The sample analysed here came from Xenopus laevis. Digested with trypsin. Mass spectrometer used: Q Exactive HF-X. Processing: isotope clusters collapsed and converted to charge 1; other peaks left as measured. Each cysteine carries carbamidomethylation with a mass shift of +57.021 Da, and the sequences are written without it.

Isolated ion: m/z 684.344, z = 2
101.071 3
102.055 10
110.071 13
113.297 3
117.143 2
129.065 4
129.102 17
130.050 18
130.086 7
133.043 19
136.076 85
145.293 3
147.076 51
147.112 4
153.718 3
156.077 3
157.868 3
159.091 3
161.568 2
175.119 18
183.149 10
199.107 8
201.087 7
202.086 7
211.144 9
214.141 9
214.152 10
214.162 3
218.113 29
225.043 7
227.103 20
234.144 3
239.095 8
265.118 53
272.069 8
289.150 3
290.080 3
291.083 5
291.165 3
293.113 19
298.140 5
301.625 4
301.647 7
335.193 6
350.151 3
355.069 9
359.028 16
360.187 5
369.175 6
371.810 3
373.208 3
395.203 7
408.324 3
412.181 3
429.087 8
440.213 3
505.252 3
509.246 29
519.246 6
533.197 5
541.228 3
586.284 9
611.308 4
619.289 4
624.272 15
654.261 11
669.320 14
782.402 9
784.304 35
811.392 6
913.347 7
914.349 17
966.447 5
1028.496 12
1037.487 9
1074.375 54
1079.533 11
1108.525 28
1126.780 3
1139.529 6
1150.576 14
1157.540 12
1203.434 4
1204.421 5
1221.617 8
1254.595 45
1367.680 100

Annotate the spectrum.
147.076 y1+ | 218.113 y2+ | 289.150 y3+ | 360.187 y4+ | 586.284 y6+ | 1028.496 y10+ | 1157.540 y11+ | 1254.595 y12+ | 211.144 b2+ | 782.402 b7+ | 1079.533 b10+ | 1150.576 b11+ | 1221.617 b12+ | 611.308 b12++ | 129.065 y1-H2O+ | 130.050 y1-NH3+ | 201.087 y2-NH3+ | 1139.529 y11-H2O+ | 619.289 y12-NH3++ | 183.149 a2+ | 1367.680 p+ | 298.140 internal PEA | 369.175 internal PEAA | 412.181 internal PEGQ | 440.213 internal PEAAA | 541.228 internal PEGQE | 669.320 internal PEGQEK | 101.071 imm Q | 102.055 imm E

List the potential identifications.
- IPEGQEKPEAAAQ, probability 99%

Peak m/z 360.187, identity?
The m/z 360.187 peak is y4+, meaning the last 4 residues (AAAQ), charge 1+.

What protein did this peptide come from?
Fetuin-B (hrg.L, A0A1L8G9Z5), residues 286 to 298; it is shared, with other genes numbering 1.